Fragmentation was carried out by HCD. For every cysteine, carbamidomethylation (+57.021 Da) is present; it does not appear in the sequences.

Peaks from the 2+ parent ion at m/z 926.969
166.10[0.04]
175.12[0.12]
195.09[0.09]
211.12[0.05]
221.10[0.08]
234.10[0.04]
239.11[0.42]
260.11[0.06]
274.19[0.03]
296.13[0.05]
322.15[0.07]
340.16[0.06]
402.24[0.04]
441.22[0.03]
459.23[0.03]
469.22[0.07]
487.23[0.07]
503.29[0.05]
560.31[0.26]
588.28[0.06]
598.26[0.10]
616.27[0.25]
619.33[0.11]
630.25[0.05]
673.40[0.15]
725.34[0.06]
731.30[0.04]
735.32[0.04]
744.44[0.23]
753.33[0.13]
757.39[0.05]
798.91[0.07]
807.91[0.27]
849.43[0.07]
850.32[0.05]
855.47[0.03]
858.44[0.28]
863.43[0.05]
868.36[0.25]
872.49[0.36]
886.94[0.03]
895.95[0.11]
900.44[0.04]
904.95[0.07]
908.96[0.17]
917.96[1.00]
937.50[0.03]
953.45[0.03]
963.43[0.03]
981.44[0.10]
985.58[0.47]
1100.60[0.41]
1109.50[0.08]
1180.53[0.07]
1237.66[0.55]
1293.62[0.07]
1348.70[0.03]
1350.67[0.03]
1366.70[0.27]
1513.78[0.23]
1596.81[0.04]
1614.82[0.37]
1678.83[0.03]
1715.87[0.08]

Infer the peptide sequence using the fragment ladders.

With a charge of 2+, the precursor at m/z 926.969 amounts to 1851.923 Da as a neutral molecule.

y-ion ladder, read starting at the C-terminus, from H2O plus a proton (19.018):
y1 175.12: +156.10 = R
y2 274.19: +99.07 = V
y3 402.24: +128.05 = Q
y4 503.29: +101.05 = T
y5 560.31: +57.02 = G
y6 673.40: +113.09 = L/I
y7 744.44: +71.04 = A
y8 872.49: +128.05 = Q
y9 985.58: +113.09 = L/I
y10 1100.60: +115.02 = D
y11 1237.66: +137.06 = H
y12 1366.70: +129.04 = E
y13 1513.78: +147.08 = F
y14 1614.82: +101.04 = T
y15 1715.87: +101.05 = T
From: last y ion; to: whole peptide (MH+); difference: 137.06 = H

b series, reading in from the N-terminus, initial value a proton (1.007):
b2 239.11: +238.10 = a gap consistent with H + T
b3 340.16: +101.05 = T
b4 487.23: +147.07 = F
b5 616.27: +129.04 = E
b6 753.33: +137.06 = H
b7 868.36: +115.03 = D
b8 981.44: +113.08 = L/I
b9 1109.50: +128.06 = Q
b10 1180.53: +71.03 = A
b11 1293.62: +113.09 = L/I
b ion 1678.83: +385.21 = residues left unassigned
MH+ minus water minus the last b ion: 156.09 = R

The peptide in the match is HTTFEHDIQALGTQVR, at 1851.923 Da by calculation. The mass differences alone cannot distinguish L from I.

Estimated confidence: confident, 99%
Annotated peaks: 175.12 y1, 211.12 a2, 221.10 b2-H2O, 239.11 b2, 274.19 y2, 322.15 b3-H2O, 340.16 b3, 402.24 y3, 459.23 a4, 469.22 b4-H2O, 487.23 b4, 503.29 y4, 560.31 y5, 588.28 a5, 598.26 b5-H2O, 616.27 b5, 619.33 y11++, 673.40 y6, 725.34 a6, 735.32 b6-H2O, 744.44 y7, 753.33 b6, 757.39 y13++, 798.91 y14-H2O++, 807.91 y14++, 849.43 y15-H2O++, 855.47 y8-NH3, 858.44 y15++, 868.36 b7, 872.49 y8, 917.96 p-H2O++, 953.45 a8, 963.43 b8-H2O, 981.44 b8, 985.58 y9, 1100.60 y10, 1109.50 b9, 1180.53 b10, 1237.66 y11, 1293.62 b11, 1348.70 y12-H2O, 1366.70 y12, 1513.78 y13, 1596.81 y14-H2O, 1614.82 y14, 1678.83 b15, 1715.87 y15